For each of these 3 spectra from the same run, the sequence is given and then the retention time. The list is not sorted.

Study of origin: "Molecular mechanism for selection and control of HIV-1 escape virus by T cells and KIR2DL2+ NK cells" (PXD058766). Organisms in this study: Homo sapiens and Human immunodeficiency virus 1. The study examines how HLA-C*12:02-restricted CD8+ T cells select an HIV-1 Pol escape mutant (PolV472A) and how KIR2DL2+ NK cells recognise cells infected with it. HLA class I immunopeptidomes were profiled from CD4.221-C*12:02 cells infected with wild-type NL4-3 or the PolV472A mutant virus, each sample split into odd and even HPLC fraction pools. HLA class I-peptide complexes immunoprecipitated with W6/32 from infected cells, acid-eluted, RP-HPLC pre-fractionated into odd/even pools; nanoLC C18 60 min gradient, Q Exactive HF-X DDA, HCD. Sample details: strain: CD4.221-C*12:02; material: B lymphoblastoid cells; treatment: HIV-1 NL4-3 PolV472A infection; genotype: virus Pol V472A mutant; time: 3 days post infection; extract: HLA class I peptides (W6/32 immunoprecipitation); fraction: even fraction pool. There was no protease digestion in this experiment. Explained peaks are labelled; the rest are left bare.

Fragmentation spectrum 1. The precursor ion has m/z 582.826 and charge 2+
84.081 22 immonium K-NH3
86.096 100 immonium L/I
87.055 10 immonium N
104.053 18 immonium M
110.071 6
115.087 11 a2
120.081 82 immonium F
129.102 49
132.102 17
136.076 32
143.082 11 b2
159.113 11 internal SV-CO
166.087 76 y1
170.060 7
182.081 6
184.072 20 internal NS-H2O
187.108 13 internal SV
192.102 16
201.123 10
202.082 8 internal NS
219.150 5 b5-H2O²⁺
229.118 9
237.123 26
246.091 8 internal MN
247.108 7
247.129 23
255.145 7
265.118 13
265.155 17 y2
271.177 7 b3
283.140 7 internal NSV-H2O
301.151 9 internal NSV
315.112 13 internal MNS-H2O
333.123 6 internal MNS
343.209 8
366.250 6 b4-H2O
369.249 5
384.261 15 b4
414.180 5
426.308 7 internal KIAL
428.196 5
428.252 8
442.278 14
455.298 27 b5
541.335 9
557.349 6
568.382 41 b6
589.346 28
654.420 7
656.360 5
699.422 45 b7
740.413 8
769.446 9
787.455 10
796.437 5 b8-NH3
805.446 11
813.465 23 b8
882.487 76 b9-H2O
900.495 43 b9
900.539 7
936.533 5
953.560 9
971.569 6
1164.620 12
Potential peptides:
* AAKIALMNSVF (0.99)
tR = 67.2 min

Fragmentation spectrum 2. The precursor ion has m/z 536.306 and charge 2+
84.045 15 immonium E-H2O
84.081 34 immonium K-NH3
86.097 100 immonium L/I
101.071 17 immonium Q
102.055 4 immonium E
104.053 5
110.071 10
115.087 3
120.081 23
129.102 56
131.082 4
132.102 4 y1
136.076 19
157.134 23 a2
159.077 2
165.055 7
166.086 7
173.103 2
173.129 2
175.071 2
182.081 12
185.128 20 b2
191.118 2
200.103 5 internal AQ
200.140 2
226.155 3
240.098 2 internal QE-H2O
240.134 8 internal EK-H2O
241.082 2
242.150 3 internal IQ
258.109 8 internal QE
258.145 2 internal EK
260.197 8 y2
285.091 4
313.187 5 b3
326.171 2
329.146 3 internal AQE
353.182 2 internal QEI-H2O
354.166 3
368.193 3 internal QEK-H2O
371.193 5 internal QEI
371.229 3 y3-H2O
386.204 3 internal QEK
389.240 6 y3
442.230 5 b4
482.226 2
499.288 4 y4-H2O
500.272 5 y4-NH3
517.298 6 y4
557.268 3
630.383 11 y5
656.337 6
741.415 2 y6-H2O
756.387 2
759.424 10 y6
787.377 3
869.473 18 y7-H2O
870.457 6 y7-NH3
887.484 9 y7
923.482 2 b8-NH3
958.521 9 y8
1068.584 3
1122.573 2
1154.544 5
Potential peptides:
* IAQEIQEKL (0.99)
tR = 46.9 min

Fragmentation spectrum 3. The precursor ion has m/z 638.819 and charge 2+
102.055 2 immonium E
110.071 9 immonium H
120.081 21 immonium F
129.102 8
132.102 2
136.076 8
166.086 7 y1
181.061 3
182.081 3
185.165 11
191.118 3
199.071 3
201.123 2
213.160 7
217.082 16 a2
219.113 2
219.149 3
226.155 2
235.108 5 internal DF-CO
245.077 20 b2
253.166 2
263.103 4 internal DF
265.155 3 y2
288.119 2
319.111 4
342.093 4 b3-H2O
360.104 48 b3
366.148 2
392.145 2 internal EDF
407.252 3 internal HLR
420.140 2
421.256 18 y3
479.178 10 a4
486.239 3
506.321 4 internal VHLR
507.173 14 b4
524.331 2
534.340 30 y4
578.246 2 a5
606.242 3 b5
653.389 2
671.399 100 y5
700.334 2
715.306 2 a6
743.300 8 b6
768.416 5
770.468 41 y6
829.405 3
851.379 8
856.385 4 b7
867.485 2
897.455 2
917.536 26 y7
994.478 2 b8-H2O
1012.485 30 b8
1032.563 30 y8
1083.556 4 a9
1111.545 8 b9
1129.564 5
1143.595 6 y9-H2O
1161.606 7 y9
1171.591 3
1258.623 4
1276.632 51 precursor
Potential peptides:
* DEDFVHLRVF (0.99)
tR = 68.9 min